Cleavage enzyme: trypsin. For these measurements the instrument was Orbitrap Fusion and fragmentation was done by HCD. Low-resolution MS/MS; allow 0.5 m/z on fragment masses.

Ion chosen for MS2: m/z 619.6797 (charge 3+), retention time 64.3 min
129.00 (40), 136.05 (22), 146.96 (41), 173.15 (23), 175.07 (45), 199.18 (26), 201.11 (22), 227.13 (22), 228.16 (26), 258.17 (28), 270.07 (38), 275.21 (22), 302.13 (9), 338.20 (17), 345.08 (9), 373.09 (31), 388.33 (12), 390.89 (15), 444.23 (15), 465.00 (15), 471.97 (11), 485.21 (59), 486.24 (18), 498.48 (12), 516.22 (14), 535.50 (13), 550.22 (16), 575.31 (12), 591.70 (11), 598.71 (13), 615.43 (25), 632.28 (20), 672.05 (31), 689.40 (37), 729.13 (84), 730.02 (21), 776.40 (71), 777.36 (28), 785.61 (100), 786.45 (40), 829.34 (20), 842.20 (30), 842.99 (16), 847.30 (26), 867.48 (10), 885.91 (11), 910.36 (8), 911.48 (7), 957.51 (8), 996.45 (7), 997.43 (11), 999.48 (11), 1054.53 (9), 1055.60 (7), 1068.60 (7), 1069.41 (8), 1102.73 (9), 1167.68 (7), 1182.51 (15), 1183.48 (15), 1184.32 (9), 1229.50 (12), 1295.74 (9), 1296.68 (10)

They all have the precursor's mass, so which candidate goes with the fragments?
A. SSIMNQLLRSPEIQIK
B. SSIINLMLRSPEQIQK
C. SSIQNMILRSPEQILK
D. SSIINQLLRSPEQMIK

B (SSIINLMLRSPEQIQK).

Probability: 99%
Peak labels: {"129.00": "y1-H2O", "146.96": "y1 or a2", "175.07": "b2", "258.17": "y2-NH3 or b5(2+)", "270.07": "b3-H2O", "275.21": "y2", "388.33": "y3", "516.22": "y4", "615.43": "y10(2+)", "672.05": "y11(2+)", "729.13": "y12(2+)", "785.61": "y13(2+)", "829.34": "y7", "842.20": "y14(2+)", "885.91": "y15(2+)", "1229.50": "y10"}